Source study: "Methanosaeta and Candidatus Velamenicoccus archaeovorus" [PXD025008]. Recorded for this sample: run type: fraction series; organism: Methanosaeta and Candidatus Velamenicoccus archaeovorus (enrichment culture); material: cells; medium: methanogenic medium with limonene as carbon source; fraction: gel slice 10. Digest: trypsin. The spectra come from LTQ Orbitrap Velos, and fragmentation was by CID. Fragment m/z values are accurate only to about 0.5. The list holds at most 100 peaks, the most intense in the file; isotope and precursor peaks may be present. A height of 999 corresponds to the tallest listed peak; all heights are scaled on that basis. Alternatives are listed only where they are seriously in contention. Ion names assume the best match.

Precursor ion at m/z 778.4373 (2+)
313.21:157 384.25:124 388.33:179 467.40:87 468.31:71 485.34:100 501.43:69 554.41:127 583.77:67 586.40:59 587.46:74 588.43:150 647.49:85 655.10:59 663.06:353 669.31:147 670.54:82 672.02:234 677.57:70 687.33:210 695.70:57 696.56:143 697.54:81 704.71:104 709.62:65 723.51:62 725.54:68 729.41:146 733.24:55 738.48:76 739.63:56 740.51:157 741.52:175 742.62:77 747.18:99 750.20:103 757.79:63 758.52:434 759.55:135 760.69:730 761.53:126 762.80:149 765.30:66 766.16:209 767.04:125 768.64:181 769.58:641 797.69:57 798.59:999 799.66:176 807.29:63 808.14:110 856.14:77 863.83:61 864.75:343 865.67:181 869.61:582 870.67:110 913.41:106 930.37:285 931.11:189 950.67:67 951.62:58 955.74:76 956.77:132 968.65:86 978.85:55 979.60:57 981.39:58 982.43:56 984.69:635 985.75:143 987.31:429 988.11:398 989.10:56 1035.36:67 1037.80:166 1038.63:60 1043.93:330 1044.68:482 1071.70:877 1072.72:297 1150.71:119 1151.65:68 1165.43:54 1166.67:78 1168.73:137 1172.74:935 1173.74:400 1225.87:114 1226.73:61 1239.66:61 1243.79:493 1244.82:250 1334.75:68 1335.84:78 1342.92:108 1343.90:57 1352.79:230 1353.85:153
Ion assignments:
- y4, 388.33
- y5 +I, 501.43
- y6 +S, 588.43
- y8 +PL, 798.59
- y9 +A, 869.61
- y10 +D, 984.69
- y11 +S, 1071.70
- y12 +T, 1172.74
- y13 +A, 1243.79
- y14 +V, 1342.92
- y14 2+, 672.02
- b3 +VNV, 313.21
- b4 +A, 384.25
- b5 +T, 485.34
- b7 +SD, 687.33
- b8 +A, 758.52
- b10 +PL, 968.65
- b12 +SI, 1168.73
- b13 +A, 1239.66
- b14 +L, 1352.79
- b5-H2O, 467.40
- b6-H2O, 554.41
- b7-H2O, 669.31
- b8-H2O, 740.51
- b10-H2O, 950.67
- b12-H2O, 1150.71
- b14-H2O, 1334.75
- b14-NH3, 1335.84
- precursor-H2O 2+, 769.58
- b8 M+1, 759.55
- y8 M+1, 799.66
- y9 M+1, 870.67
- y10 M+1, 985.75
- y11 M+1, 1072.72
- y12 M+1, 1173.74
- y13 M+1, 1244.82
- y14 M+1, 1343.90
- b14 M+1, 1353.85
Possible sequences: {"VNVATSDAPLSIALGK": 0.99}
Theoretical neutral mass: 1554.8617 Da; Mass error: -1.1 ppm; Share of listed intensity explained: 55%; Neutral mass: 1554.860 Da